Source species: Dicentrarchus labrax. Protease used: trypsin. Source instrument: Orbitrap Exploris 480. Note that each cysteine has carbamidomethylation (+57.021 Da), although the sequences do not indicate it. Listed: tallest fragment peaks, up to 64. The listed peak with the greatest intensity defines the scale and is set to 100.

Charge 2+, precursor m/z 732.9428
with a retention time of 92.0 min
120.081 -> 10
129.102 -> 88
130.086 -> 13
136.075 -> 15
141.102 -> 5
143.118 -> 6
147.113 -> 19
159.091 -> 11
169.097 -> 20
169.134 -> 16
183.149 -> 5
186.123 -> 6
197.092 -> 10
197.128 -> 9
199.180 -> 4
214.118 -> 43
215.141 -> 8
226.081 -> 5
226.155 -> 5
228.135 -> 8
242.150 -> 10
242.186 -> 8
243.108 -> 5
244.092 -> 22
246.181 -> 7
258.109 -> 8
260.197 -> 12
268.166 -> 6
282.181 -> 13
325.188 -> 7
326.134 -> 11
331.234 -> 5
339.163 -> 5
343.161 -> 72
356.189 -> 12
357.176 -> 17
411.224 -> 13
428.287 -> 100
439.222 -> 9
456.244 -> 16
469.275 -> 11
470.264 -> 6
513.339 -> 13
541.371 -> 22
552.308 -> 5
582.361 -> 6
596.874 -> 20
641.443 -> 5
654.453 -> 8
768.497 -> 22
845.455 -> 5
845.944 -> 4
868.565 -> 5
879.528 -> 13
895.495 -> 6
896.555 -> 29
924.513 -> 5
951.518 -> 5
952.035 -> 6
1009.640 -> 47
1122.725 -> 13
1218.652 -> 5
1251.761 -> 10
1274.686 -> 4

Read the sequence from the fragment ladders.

The precursor at m/z 732.9428 with charge 2+ has a neutral mass of 1463.871 Da.

Take water plus a proton (19.018) as the start and read the y series from the C-terminus:
y1 147.113: +128.095 = K
y2 260.197: +113.084 = L/I
y3 331.234: +71.037 = A
y4 428.287: +97.053 = P
y5 541.371: +113.084 = L/I
y6 654.453: +113.082 = L/I
y7 768.497: +114.044 = N
y8 896.555: +128.058 = Q
y9 1009.640: +113.085 = L/I
y10 1122.725: +113.085 = L/I
y11 1251.761: +129.036 = E
The whole peptide (MH+) lies 213.12 above the last y ion, matching a gap (could be G + R, or N + V, in either order)

b series, reading in from the N-terminus, initial value a proton (1.007):
b2 214.118: +213.111 = a gap (could be G + R, or N + V, in either order)
b3 343.161: +129.043 = E
b4 456.244: +113.083 = L/I
b 924.513: +468.269 = a gap, not read here

Partial sequence: [213.111 Da]ELLQNLLPALK. L is written for L/I.

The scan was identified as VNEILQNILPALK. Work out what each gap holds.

The gap of 213.111 is VN, calculated 213.111.
Peptide mass: 1463.871 Da (calculated).

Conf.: 99%
Marked peaks: 129.102 = y1-H2O, 130.086 = y1-NH3, 141.102 = internal PA-CO, 147.113 = y1, 169.097 = internal PA, 186.123 = a2, 197.092 = b2-NH3, 214.118 = b2, 226.081 = internal NE-H2O, 228.135 = internal NI, 242.150 = internal LQ, 242.186 = y2-H2O, 243.108 = internal QN, 244.092 = internal NE, 260.197 = y2, 282.181 = internal LPA, 326.134 = b3-NH3, 331.234 = y3, 339.163 = internal NEI-H2O, 343.161 = b3, 357.176 = internal NEI, 428.287 = y4, 439.222 = b4-NH3, 456.244 = b4, 469.275 = internal ILQN, 470.264 = internal NEIL, 541.371 = y5, 654.453 = y6, 768.497 = y7, 879.528 = y8-NH3, 896.555 = y8, 924.513 = b8, 1009.640 = y9, 1122.725 = y10, 1251.761 = y11